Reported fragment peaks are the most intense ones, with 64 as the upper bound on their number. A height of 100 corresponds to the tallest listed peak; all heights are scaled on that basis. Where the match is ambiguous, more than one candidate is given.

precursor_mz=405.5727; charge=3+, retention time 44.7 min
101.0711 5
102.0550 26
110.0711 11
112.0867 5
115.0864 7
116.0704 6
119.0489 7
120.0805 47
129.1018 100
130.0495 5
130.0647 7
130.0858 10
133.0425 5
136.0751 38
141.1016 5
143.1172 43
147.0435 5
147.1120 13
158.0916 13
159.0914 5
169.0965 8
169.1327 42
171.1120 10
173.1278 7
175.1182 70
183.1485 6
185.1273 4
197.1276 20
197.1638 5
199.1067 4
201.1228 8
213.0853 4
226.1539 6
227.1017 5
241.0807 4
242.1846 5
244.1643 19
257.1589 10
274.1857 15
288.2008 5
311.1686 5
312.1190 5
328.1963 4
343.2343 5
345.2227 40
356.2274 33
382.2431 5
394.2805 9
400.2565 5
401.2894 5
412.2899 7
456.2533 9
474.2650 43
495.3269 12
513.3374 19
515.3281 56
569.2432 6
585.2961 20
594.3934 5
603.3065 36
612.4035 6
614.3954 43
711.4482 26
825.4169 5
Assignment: GLKLTVEEAVR
Conf.: 90%
Other candidates: none
Modified residues: none
Molecular formula: C53H95N15O17
Calculated mass: 1213.7030 Da
Error: -5.6 ppm
Share of listed intensity explained: 40%
Cleavages seen: 8 of 10
Species: Homo sapiens
Order taken from the database: G1-L2, K3-L4
Peak annotations:
101.0711 5 ?
102.0550 26 E immonium
110.0711 11 ?
112.0867 5 R-NH3 immonium
115.0864 7 ?
116.0704 6 ?
119.0489 7 ?
120.0805 47 ?
129.1018 100 ?
130.0495 5 ?
130.0647 7 ?
130.0858 10 ?
133.0425 5 ?
136.0751 38 ?
141.1016 5 b3-H2O++
143.1172 43 a2
147.0435 5 ?
147.1120 13 ?
158.0916 13 y1-NH3
159.0914 5 ?
169.0965 8 ?
169.1327 42 ?
171.1120 10 b2
173.1278 7 ?
175.1182 70 y1
183.1485 6 ?
185.1273 4 ?
197.1276 20 ?
197.1638 5 ?
199.1067 4 ?
201.1228 8 ?
213.0853 4 ?
226.1539 6 ?
227.1017 5 ?
241.0807 4 ?
242.1846 5 ?
244.1643 19 ?
257.1589 10 y2-NH3
274.1857 15 y2
288.2008 5 ?
311.1686 5 ?
312.1190 5 ?
328.1963 4 y3-NH3
343.2343 5 int(KLT)
345.2227 40 y3
356.2274 33 ?
382.2431 5 ?
394.2805 9 b4-H2O
400.2565 5 ?
401.2894 5 ?
412.2899 7 b4
456.2533 9 y4-H2O
474.2650 43 y4
495.3269 12 b5-H2O
513.3374 19 b5
515.3281 56 ?
569.2432 6 ?
585.2961 20 y5-H2O
594.3934 5 b6-H2O
603.3065 36 y5
612.4035 6 b6
614.3954 43 ?
711.4482 26 ?
825.4169 5 ?

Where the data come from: The sample originates from Homo sapiens. The sample: material: peripheral blood mononuclear cells; treatment: untreated control; extract: nuclear proteins; method: Q Exactive LC-MS/MS. The protein sample was treated with trypsin for digestion. The peptide ions were fragmented by HCD.